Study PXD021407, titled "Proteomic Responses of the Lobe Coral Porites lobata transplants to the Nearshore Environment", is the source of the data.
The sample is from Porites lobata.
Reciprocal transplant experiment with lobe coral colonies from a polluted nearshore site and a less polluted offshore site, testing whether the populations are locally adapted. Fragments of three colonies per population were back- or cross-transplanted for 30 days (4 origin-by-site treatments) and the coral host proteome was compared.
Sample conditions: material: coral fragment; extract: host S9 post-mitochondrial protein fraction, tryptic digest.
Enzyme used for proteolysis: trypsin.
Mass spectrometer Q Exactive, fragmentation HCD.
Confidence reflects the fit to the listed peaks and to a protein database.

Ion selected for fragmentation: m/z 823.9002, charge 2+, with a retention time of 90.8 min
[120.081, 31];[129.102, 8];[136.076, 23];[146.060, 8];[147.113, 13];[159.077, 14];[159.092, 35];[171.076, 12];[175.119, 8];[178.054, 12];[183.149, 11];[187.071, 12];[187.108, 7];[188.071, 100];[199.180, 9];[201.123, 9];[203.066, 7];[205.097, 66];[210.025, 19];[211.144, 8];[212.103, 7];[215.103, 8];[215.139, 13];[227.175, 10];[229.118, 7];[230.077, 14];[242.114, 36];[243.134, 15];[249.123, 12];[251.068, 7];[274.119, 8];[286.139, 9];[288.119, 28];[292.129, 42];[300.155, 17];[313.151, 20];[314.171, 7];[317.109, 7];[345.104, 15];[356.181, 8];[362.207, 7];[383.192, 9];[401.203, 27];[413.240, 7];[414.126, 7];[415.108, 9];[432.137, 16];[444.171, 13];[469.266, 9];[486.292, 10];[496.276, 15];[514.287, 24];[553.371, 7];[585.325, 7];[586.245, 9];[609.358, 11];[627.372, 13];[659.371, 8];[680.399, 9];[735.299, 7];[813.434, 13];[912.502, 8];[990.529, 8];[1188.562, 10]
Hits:
#1 TGELLLADVVDNDSW (99%)
Modifications: none | Elemental formula: C72H111N17O27 | Precursor mass error: +1.4 ppm | Bond coverage: 9 of 14 | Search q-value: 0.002 | Protein match: PurE domain-containing protein (PLOB_00032840, A0ABN8P379) | Protein positions: 198-212 | Species: Porites lobata | Observed mass: 1645.786 Da | Peptide ends: one end was not made by the enzyme | Residues whose order the peaks leave open: T1-G2, A7-D8, V10-D13
Assigned peaks:
205.097,y1
292.129,y2
159.092,imm. W
288.119,b3
401.203,b4
514.287,b5
300.155,int GEL
432.137,int DNDS
345.104,int DND
496.276,b5-H2O
159.077,b2
444.171,int VDND
813.434,b8
627.372,b6
609.358,b6-H2O
486.292,a5
383.192,b4-H2O
286.139,int ADV
680.399,b7-H2O
912.502,b9
274.119,y2-H2O
735.299,y6
317.109,int NDS
413.240,int GELL
314.171,int DVV